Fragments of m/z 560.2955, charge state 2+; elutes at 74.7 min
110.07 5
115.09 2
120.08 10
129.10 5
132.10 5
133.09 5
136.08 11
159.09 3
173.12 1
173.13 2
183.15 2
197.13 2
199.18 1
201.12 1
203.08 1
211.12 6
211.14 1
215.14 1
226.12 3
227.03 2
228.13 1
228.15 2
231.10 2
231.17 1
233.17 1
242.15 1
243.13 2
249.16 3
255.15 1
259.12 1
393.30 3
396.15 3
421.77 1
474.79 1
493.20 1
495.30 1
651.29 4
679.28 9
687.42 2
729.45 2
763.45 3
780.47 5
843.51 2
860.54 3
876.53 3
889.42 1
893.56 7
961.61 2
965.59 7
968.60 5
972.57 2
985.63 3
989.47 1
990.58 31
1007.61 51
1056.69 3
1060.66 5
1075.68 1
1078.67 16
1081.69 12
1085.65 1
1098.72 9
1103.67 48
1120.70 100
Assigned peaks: y1 = 132.10, y2 = 231.17, b3 = 396.15, b4 = 493.20, b5 = 679.28, b7 = 889.42, a5 = 651.29, imm(H) = 110.07, imm(W) = 159.09
Assignment: HEEPWPIVL
Confidence in the match: highly likely
Lower-ranked matches: none in contention
Molecular formula: C54H78N12O14; Precursor mass error: +0.4 ppm; Bond coverage: 5 of 8; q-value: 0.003; Protein: Rho guanine nucleotide exchange factor 16 (ARHGEF16, Q5VV41); Measured neutral mass: 1118.576 Da; Residues the ladder does not order: H1-E3, P6-I7

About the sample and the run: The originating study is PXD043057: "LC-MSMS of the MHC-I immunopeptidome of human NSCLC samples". Sample: Homo sapiens. Recorded for this sample: material: lung tumor tissue; clinical group: non-small cell lung carcinoma; extract: MHC class I immunoprecipitation (W6/32), eluted peptides. Digestion protocol: none (no protease). Instrument used: orbitrap.